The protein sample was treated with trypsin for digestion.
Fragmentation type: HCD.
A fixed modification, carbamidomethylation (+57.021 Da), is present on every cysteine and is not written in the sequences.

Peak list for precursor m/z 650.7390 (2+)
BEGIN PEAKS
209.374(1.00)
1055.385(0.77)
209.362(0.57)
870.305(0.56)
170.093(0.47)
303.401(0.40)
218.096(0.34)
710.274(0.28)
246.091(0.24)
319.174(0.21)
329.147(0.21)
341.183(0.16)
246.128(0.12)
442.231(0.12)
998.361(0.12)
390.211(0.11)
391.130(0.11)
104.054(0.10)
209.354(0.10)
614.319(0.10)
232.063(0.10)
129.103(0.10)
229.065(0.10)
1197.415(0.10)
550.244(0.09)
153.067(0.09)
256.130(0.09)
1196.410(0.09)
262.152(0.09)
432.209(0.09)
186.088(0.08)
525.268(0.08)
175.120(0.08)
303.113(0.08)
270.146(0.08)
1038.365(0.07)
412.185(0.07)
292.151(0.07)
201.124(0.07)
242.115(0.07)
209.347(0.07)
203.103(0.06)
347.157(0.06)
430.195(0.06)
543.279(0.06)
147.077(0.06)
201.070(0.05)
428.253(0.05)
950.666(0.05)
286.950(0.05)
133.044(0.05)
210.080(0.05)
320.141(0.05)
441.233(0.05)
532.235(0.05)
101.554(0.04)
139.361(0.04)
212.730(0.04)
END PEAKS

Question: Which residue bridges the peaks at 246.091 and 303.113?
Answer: The gap equals 57.022 and corresponds to glycine (G), which has a residue mass of 57.021.

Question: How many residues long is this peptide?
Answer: The peptide is 11 residues long.

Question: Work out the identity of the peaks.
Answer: {"1055.39": "y9", "870.31": "y7", "218.10": "a2", "710.27": "y6", "246.09": "b2", "319.17": "y3", "998.36": "y8", "390.21": "y4", "104.05": "Imm-M", "229.07": "b2-NH3", "550.24": "y5", "262.15": "y2", "175.12": "y1", "303.11": "b3", "1038.37": "y9-NH3", "133.04": "Imm-C(cam)", "532.24": "y5-H2O"}

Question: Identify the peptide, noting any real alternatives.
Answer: NMGQCCCAGSR (confidence 0.99)

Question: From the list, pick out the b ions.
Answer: b2 and b3.

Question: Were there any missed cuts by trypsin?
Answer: None were missed.

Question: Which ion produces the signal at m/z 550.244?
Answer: The peak at m/z 550.244 belongs to y5, i.e. the last 5 residues (CAGSR), charge 1+.